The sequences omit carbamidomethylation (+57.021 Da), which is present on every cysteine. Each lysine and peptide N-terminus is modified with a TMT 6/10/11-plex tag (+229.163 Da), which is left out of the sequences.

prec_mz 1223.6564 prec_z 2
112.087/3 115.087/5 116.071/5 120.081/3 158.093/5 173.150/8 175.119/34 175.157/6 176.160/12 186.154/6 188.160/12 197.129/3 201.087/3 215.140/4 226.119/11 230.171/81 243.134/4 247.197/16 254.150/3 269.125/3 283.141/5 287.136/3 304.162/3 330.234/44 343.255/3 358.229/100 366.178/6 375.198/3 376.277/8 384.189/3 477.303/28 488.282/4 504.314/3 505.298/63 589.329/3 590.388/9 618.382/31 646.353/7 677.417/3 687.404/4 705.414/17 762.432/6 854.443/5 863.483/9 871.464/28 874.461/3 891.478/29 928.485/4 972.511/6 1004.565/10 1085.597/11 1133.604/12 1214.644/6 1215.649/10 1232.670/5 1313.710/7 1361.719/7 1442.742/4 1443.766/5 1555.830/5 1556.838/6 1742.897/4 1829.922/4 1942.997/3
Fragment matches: 175.119 (y_1 +R); 304.162 (y_2 +E); 375.198 (y_3 +A); 488.282 (y_4 +L); 589.329 (y_5 +T); 646.353 (y_6 +G); 871.464 (y_8 +PQ); 972.511 (y_9 +T); 1085.597 (y_10 +L); 1214.644 (y_11 +E); 1313.710 (y_12 +V); 1442.742 (y_13 +E); 1555.830 (y_14 +L); 358.229 (b_1 +Q); 505.298 (b_2 +F); 618.382 (b_3 +L); 705.414 (b_4 +S); 762.432 (b_5 +G); 891.478 (b_6 +E); 1004.565 (b_7 +L); 1133.604 (b_8 +E); 1232.670 (b_9 +V); 1361.719 (b_10 +E); 158.093 (y_1-NH3); 287.136 (y_2-NH3); 854.443 (y_8-NH3); 687.404 (b_4-H2O); 1215.649 (b_9-NH3); 330.234 (a_1); 477.303 (a_2); 590.388 (a_3); 677.417 (a_4); 863.483 (a_6); 197.129 (internal-LT-H2O); 201.087 (internal-AE); 215.140 (internal-LT); 226.119 (internal-PQ); 243.134 (internal-EL); 283.141 (internal-PQG); 384.189 (internal-TPQG); 112.087 (immonium R-NH3); 120.081 (immonium F); 230.171 (whole tag); 1556.838 (y_14 iso1)
ID: QFLSGELEVELTPQGTLAER, very high
Mods: only the fixed ones
Precursor error: +1.2 ppm
Bonds covered: 18 of 19
Protein: Succinyl-CoA:3-ketoacid coenzyme A transferase 1, mitochondrial (Oxct1, Q9D0K2)
Protein's organism: Mus musculus
Precursor neutral mass: 2445.298 Da
Residues the ladder does not order: P13-Q14

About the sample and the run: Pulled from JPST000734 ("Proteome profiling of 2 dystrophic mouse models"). Sample species: Mus musculus. Recorded for this sample: strain: C57BL/6 background; material: tibialis anterior muscle; health: mixed: healthy and Duchenne muscular dystrophy models; time: 80 weeks of age; multiplexed genotypes: wild type, mdx, mdx52 (3 mice each); fraction: IEF fraction 27. The proteins underwent trypsin digestion. MS/MS on Q Exactive, fragmentation by HCD.